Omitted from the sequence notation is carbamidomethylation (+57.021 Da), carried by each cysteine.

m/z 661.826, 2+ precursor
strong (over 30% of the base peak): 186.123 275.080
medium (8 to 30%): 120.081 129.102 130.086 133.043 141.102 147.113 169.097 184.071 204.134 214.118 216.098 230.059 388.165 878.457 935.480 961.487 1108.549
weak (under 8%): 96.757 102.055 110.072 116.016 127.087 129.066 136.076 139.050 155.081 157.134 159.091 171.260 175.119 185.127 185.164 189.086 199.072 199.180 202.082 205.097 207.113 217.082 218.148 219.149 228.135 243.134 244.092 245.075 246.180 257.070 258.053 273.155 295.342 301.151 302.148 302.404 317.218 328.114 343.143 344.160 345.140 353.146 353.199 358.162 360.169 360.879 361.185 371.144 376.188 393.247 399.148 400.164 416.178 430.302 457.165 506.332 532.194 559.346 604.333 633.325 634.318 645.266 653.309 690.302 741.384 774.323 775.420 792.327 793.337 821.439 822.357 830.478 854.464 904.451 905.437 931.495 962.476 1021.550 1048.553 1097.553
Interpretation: CNLGGAEDLFVK - high
Matched intensity: 35%; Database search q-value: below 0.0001; Neutral mass: 1321.637 Da; Residues the ladder does not order: C1-N2, A6-D8
Peaks accounted for: [(102.055, "immonium E"), (120.081, "immonium F"), (129.102, "y1-H2O"), (130.086, "y1-NH3"), (133.043, "a1"), (147.113, "y1"), (228.135, "int. LGG"), (246.180, "y2"), (257.070, "b2-H2O"), (258.053, "b2-NH3"), (275.080, "b2"), (358.162, "int. EDL"), (360.169, "a3"), (376.188, "int. DLF"), (388.165, "b3"), (393.247, "y3"), (506.332, "y4"), (604.333, "y5-NH3"), (653.309, "p-NH3^2"), (821.439, "y7"), (878.457, "y8"), (935.480, "y9"), (1048.553, "y10")]
Probably mixed in: NVFGETDEIIGK, 2+, precursor 661.33. Ions: y2 204.134, b2 214.118, y3 317.218, b3 361.185, y4 430.302, y5 559.346, y7 775.420, y9 961.487, y10 1108.549

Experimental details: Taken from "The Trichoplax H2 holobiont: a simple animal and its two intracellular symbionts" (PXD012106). The origin of the sample is Trichoplax sp. H2. FASP digestion of pooled Trichoplax (10 or 30 animals), 0.8-3 ug peptide, nanoLC 75 cm C18 column with 460 min gradient, Q Exactive Plus. Conditions of this sample: material: whole animals. The proteins were cleaved with trypsin. Fragmentation = HCD.